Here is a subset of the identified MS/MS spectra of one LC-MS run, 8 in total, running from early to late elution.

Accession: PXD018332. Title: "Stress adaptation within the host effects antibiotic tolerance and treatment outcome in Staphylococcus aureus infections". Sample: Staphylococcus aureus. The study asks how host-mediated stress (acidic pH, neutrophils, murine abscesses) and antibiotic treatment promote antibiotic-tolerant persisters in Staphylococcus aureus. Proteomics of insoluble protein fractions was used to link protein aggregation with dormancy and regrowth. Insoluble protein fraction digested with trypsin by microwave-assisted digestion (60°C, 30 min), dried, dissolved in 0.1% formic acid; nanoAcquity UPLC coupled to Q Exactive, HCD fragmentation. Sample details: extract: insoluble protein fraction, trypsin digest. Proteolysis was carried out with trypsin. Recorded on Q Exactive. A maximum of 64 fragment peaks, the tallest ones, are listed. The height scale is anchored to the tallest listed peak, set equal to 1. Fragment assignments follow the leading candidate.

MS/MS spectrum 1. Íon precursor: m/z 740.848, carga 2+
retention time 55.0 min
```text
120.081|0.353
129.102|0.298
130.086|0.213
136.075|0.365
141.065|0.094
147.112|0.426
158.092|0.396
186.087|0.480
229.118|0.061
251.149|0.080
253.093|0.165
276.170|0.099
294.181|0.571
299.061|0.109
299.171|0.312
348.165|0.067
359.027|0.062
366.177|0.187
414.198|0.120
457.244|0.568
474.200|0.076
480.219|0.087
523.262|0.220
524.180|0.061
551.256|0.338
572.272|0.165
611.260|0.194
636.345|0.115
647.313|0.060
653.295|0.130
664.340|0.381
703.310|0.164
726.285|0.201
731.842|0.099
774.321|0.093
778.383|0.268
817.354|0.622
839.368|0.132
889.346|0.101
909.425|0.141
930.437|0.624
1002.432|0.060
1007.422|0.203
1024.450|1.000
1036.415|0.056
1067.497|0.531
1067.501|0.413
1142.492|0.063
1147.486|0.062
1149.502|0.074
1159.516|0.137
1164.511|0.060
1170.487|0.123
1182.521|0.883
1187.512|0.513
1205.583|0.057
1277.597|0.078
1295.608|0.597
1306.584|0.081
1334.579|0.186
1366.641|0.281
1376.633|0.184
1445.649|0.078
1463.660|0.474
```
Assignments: 147.112 = y1 +K; 294.181 = y2 +F; 457.244 = y3 +Y; 572.272 = y4 +D; 703.310 = y5 +M; 817.354 = y6 +N; 930.437 = y7 +L; 1067.497 = y8 +H; 1182.521 = y9 +D; 1295.608 = y10 +L; 1366.641 = y11 +A; 186.087 = b2 +NA; 299.171 = b3 +L; 414.198 = b4 +D; 551.256 = b5 +H; 664.340 = b6 +L; 778.383 = b7 +N; 909.425 = b8 +M; 1024.450 = b9 +D; 1187.512 = b10 +Y; 1334.579 = b11 +F; 129.102 = y1-H2O; 130.086 = y1-NH3; 276.170 = y2-H2O; 1164.511 = y9-H2O; 1277.597 = y10-H2O; 647.313 = b6-NH3; 1007.422 = b9-NH3; 1170.487 = b10-NH3; 158.092 = a2; 523.262 = a5; 636.345 = a6; 1159.516 = a10; 1306.584 = a11; 731.842 = prec-H2O(2+); 229.118 = int. LD; 251.149 = int. HL; 253.093 = int. DH; 366.177 = int. LDH; 474.200 = int. LNMD; 480.219 = int. DHLN; 524.180 = int. NMDY; 120.081 = immonium F; 136.075 = immonium Y
Candidates: {"NALDHLNMDYFK": "99%"}
Calculated monoisotopic mass: 1479.6816 Da
Explained intensity: 83%
Observed mass: 1479.681 Da

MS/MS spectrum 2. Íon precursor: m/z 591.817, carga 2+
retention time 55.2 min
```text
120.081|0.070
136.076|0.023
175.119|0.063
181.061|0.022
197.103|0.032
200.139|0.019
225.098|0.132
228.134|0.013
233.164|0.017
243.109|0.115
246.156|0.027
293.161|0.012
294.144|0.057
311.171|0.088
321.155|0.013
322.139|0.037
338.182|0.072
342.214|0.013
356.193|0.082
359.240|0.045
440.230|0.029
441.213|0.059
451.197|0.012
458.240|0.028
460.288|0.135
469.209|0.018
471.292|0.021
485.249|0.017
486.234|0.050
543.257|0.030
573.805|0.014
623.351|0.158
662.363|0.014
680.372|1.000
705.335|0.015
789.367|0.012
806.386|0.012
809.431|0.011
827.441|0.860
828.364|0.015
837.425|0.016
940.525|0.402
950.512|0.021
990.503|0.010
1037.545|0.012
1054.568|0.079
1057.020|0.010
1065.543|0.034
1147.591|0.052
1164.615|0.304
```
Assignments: 175.119 = y1 +R; 246.156 = y2 +A; 359.240 = y3 +L; 460.288 = y4 +T; 623.351 = y5 +Y; 680.372 = y6 +G; 827.441 = y7 +F; 940.525 = y8 +L; 1054.568 = y9 +N; 243.109 = b2 +QN; 356.193 = b3 +L; 342.214 = y3-NH3; 662.363 = y6-H2O; 809.431 = y7-H2O; 1037.545 = y9-NH3; 225.098 = b2-H2O; 338.182 = b3-H2O; 485.249 = b4-H2O; 486.234 = b4-NH3; 543.257 = b5-NH3; 705.335 = b6-H2O; 806.386 = b7-H2O; 990.503 = b9-H2O; 200.139 = int. NL-CO; 228.134 = int. NL; 322.139 = int. GYT; 469.209 = int. FGYT; 120.081 = immonium F; 136.076 = immonium Y
Candidates: {"QNLFGYTLAR": "99%"}
Calculated monoisotopic mass: 1181.6193 Da
Explained intensity: 80%
Observed mass: 1181.619 Da

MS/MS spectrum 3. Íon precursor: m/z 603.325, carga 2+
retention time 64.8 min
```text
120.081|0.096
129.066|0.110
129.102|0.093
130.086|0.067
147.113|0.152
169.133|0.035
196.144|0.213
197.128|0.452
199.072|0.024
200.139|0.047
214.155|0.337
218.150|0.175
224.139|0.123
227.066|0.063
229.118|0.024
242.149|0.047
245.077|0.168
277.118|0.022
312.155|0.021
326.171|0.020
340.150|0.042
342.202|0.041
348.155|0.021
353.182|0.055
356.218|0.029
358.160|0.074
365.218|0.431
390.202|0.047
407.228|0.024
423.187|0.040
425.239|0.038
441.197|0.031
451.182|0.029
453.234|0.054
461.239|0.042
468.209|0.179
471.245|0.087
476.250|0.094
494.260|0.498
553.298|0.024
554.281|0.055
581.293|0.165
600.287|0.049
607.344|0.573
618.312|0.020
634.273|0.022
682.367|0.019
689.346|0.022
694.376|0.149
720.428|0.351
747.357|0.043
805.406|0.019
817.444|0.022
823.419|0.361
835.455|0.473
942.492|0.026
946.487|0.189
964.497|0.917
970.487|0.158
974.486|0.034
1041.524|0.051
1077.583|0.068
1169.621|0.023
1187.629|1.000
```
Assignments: 147.113 = y1 +K; 218.150 = y2 +A; 365.218 = y3 +F; 494.260 = y4 +E; 607.344 = y5 +L; 720.428 = y6 +L; 835.455 = y7 +D; 964.497 = y8 +E; 1077.583 = y9 +I; 242.149 = b2 +QI; 129.102 = y1-H2O; 130.086 = y1-NH3; 200.139 = y2-H2O; 476.250 = y4-H2O; 817.444 = y7-H2O; 946.487 = y8-H2O; 224.139 = b2-H2O; 353.182 = b3-H2O; 468.209 = b4-H2O; 581.293 = b5-H2O; 694.376 = b6-H2O; 823.419 = b7-H2O; 970.487 = b8-H2O; 1041.524 = b9-H2O; 214.155 = a2; 227.066 = int. ED-H2O; 229.118 = int. DL; 245.077 = int. ED; 277.118 = int. EF; 340.150 = int. IED-H2O; 342.202 = int. DLL; 348.155 = int. EFA; 356.218 = int. LLE; 358.160 = int. IED; 390.202 = int. LEF; 461.239 = int. LEFA; 471.245 = int. IEDL; 120.081 = immonium F
Candidates: {"QIEDLLEFAK": "99%"}
Calculated monoisotopic mass: 1204.6340 Da
Explained intensity: 73%
Observed mass: 1204.635 Da

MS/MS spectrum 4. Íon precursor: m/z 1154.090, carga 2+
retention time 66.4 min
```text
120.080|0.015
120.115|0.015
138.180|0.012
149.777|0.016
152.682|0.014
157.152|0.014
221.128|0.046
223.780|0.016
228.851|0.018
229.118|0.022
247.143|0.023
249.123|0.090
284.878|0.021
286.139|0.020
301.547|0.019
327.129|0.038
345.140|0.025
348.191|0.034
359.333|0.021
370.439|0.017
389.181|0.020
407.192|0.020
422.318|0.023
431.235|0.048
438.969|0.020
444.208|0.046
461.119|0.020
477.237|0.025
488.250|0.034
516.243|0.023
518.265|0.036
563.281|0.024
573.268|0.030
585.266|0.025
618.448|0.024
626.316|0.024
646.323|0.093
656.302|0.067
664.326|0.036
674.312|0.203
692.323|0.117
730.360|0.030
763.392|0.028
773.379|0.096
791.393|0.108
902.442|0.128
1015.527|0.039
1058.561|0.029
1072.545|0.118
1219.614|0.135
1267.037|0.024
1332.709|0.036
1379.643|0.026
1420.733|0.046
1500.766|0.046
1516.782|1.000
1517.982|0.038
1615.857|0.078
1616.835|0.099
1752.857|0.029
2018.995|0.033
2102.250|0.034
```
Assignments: 431.235 = y4; 518.265 = y5 +S; 646.323 = y7 +GA; 902.442 = y9 +QQ; 1015.527 = y10 +I; 1072.545 = y11 +G; 1219.614 = y12 +F; 1332.709 = y13 +L; 1516.782 = y15 +PS; 1615.857 = y16 +V; 249.123 = b2 +TF; 348.191 = b3 +V; 477.237 = b4 +E; 692.323 = b7 +GSA; 791.393 = b8 +V; 516.243 = b5-H2O; 674.312 = b7-H2O; 773.379 = b8-H2O; 221.128 = a2; 664.326 = a7; 763.392 = a8; 229.118 = int. VE; 247.143 = int. FV; 286.139 = int. VEG; 345.140 = int. EGSA; 120.080 = immonium F
Candidates: {"TFVEGSAVPSLFGIQQGASGQAR": "99%"}
Calculated monoisotopic mass: 2306.1655 Da
Explained intensity: 72%
Observed mass: 2306.165 Da

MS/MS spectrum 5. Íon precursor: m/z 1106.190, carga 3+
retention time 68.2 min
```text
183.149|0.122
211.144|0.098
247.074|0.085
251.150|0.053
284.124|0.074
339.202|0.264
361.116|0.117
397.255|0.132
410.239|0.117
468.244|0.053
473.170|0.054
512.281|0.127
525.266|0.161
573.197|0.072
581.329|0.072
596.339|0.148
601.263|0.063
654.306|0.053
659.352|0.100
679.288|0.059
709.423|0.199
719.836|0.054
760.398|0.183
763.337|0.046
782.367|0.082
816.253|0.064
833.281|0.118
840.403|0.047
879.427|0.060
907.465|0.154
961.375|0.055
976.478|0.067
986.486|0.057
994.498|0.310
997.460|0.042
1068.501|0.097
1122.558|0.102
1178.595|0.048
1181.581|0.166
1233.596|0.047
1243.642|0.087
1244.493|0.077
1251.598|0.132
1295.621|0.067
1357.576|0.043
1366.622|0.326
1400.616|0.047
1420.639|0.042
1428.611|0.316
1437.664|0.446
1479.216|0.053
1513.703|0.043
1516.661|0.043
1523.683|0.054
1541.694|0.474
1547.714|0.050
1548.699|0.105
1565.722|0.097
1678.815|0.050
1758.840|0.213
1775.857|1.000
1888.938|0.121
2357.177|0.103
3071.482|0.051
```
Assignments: 397.255 = y3 +HLK; 512.281 = y4 +D; 659.352 = y5 +F; 760.398 = y6 +T; 907.465 = y7 +F; 994.498 = y8 +S; 1122.558 = y9 +Q; 1251.598 = y10 +E; 1366.622 = y11 +D; 1437.664 = y12 +A; 1565.722 = y13 +Q; 1678.815 = y14 +L; 1775.857 = y15 +P; 1888.938 = y16 +L; 1178.595 = y21(2+); 247.074 = b2 +MD; 361.116 = b3 +N; 573.197 = b5 +PD; 833.281 = b7 +ME; 961.375 = b8 +K; 1244.493 = b11 +PAD; 1357.576 = b12 +L; 679.288 = b12(2+); 1428.611 = b13 +A; 1541.694 = b14 +L; 976.478 = y8-H2O; 1233.596 = y10-H2O; 1420.639 = y12-NH3; 1547.714 = y13-H2O; 1548.699 = y13-NH3; 1758.840 = y15-NH3; 879.427 = y15-H2O(2+); 816.253 = b7-NH3; 1523.683 = b14-H2O; 1400.616 = a13; 1513.703 = a14; 183.149 = int. LP-CO; 211.144 = int. LP; 251.150 = int. HL; 284.124 = int. PAD; 339.202 = int. PLQ; 410.239 = int. PLQA; 468.244 = int. PADLA; 473.170 = int. PDME; 525.266 = int. PLQAD; 581.329 = int. PADLAL; 601.263 = int. PDMEK; 654.306 = int. PLQADE
Candidates: {"MDNPDMEKPADLALPLQADEQSFTFDHLK": "99%"}
Calculated monoisotopic mass: 3315.5428 Da
Explained intensity: 83%
Observed mass: 3315.548 Da

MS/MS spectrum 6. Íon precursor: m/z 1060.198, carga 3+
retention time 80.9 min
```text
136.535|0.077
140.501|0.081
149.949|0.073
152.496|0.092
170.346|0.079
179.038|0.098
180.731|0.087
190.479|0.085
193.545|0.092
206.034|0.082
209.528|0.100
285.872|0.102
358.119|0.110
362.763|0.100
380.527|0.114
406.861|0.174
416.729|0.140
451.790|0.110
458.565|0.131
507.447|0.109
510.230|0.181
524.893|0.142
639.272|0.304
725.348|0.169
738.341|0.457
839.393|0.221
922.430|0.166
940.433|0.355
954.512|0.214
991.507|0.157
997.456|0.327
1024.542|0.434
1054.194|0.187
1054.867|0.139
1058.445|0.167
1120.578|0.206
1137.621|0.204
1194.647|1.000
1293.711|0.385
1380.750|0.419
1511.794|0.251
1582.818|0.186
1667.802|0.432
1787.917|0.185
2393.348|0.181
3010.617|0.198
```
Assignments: 1024.542 = y10; 1137.621 = y11 +L; 1194.647 = y12 +G; 1293.711 = y13 +V; 1380.750 = y14 +S; 1511.794 = y15 +M; 1582.818 = y16 +A; 510.230 = b5; 639.272 = b6 +E; 738.341 = b7 +V; 839.393 = b8 +T; 940.433 = b9 +T; 997.456 = b10 +G; 725.348 = b15(2+); 1667.802 = b17 +FA; 922.430 = b9-H2O; 1054.194 = prec-H2O(3+)
Candidates: {"HTDGVEVTTGPLGQGFAMSVGLALAEDHLAGK": "90%"}
Calculated monoisotopic mass: 3177.5765 Da
Explained intensity: 61%
Observed mass: 3177.572 Da

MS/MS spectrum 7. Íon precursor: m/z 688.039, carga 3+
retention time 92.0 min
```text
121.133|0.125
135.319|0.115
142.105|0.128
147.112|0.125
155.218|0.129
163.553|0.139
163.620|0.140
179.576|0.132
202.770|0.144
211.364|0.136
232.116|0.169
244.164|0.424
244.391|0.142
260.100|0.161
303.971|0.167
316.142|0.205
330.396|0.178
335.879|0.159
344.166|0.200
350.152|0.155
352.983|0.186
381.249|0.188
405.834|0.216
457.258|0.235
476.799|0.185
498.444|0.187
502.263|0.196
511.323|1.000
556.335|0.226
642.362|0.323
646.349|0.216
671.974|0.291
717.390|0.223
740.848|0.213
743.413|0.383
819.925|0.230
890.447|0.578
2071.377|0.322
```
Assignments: 147.112 = y1 +K; 244.164 = y2 +P; 511.323 = y5 +PGL; 642.362 = y6 +M; 743.413 = y7 +T; 890.447 = y8 +M(+15.99); 502.263 = y9(2+) +I; 646.349 = b7; 717.390 = b8 +A
Candidates: {"TGAGFIVALTGAIM(+15.99)TMPGLPK": "90%"}
Calculated monoisotopic mass: 2061.1003 Da
Explained intensity: 40%
Observed mass: 2061.095 Da

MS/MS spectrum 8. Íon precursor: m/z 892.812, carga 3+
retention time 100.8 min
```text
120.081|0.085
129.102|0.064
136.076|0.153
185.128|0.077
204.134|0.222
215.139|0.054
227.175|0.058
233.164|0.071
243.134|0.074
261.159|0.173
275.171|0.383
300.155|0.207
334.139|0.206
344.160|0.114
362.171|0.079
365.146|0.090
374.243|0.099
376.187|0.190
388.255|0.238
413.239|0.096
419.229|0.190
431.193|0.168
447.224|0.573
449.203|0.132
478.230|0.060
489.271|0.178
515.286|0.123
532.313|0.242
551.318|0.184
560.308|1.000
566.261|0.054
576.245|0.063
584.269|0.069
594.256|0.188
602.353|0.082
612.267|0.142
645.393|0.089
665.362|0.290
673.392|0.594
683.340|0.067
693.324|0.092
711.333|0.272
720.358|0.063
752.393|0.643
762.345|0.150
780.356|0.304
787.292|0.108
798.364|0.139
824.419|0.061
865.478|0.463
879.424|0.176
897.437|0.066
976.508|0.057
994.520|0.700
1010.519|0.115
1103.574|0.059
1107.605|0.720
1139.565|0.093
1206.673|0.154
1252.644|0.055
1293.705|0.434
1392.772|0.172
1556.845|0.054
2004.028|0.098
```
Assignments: 204.134 = y2 +GK; 275.171 = y3 +A; 388.255 = y4 +L; 551.318 = y5 +Y; 665.362 = y6 +N; 752.393 = y7 +S; 865.478 = y8 +L; 994.520 = y9 +E; 1107.605 = y10 +I; 1206.673 = y11 +V; 1293.705 = y12 +S; 1392.772 = y13 +V; 2004.028 = y18; 185.128 = b2 +IA; 300.155 = b3 +D; 447.224 = b4 +F; 560.308 = b5 +L; 673.392 = b6 +I; 129.102 = y1-H2O; 976.508 = y9-H2O; 1103.574 = b10-H2O; 419.229 = a4; 532.313 = a5; 645.393 = a6; 215.139 = int. IE-CO; 227.175 = int. LI; 233.164 = int. FL-CO; 243.134 = int. IE; 261.159 = int. FL; 334.139 = int. ADF; 344.160 = int. PTY-H2O; 362.171 = int. PTY; 365.146 = int. SNY; 374.243 = int. FLI; 376.187 = int. DFL; 449.203 = int. PTYS; 478.230 = int. LSNY; 489.271 = int. DFLI; 612.267 = int. PTYSY; 711.333 = int. PTYSYV; 120.081 = immonium F; 136.076 = immonium Y
Candidates: {"IADFLIPTYSYVSVIELSNYLAGK": "99%"}
Calculated monoisotopic mass: 2675.4098 Da
Explained intensity: 81%
Observed mass: 2675.414 Da